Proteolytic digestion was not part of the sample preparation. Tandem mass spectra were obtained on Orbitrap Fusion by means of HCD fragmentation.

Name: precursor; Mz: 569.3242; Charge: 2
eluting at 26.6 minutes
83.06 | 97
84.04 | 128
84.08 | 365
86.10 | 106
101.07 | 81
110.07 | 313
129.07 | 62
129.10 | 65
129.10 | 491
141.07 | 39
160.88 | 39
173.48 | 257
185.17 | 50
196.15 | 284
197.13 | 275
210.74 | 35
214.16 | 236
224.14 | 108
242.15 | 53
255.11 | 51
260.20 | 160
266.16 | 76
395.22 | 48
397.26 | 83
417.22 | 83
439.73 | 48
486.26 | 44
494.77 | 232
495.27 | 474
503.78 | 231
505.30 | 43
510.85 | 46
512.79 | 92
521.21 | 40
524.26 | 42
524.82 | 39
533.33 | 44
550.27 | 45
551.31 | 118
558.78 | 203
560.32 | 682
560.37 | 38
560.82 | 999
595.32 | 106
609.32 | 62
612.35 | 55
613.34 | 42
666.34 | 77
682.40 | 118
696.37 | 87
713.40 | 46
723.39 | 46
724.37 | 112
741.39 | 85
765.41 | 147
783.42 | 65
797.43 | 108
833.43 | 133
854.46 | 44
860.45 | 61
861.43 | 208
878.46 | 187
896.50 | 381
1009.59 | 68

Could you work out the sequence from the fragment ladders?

The precursor, m/z 569.3242 with charge state 2+, has neutral mass 1136.634 Da.

y fragments, read from the C-terminus, starting with one water and one proton (19.018):
y2 260.20: +241.18 = maybe K + L/I; order not shown
y3 397.26: +137.06 = H
y5 682.40: +285.14 = maybe E + R, or V + W; order not shown
y6 797.43: +115.03 = D
y7 896.50: +99.07 = V
y8 1009.59: +113.09 = L/I
Going from the last y ion to the whole peptide (MH+): 128.05 = Q

Starting from a proton (1.007), the b series reads from the N-terminus:
b2 242.15: +241.14 = maybe L/I + Q; order not shown
b 612.35: +370.20 = a gap of unknown composition
b 741.39: +129.04 = E
b 878.46: +137.07 = H
Spacing between the final b ion and MH+ minus water: 241.17 = maybe K + L/I; order not shown

The complement of y 682.40 lies 156.10 from b 612.35: R

From these steps alone: QLVDREH<241.18>. Any L could be I.

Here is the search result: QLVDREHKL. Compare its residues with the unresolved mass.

Gap 241.18 -> KL (241.179)
The whole peptide comes to 1136.630 Da, against 1136.634 measured.

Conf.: 99%
Fragment ions:
y2+ +KL 260.20
y3+ +H 397.26
y5+ +RE 682.40
y6+ +D 797.43
y7+ +V 896.50
y8+ +L 1009.59
y8++ 505.30
b2+ +QL 242.15
b5+ +VDR 612.35
b6+ +E 741.39
b7+ +H 878.46
b7++ 439.73
b8++ +K 503.78
b2-H2O+ 224.14
b5-NH3+ 595.32
b6-H2O+ 723.39
b6-NH3+ 724.37
b7-H2O+ 860.45
b7-NH3+ 861.43
b8-H2O++ 494.77
b8-NH3++ 495.27
a1+ 101.07
a2+ 214.16
a6+ 713.40
precursor-H2O++ 560.32
precursor-NH3++ 560.82
HK internal 266.16
immonium E-H2O 84.04
immonium K-NH3 84.08
immonium L/I 86.10
immonium H 110.07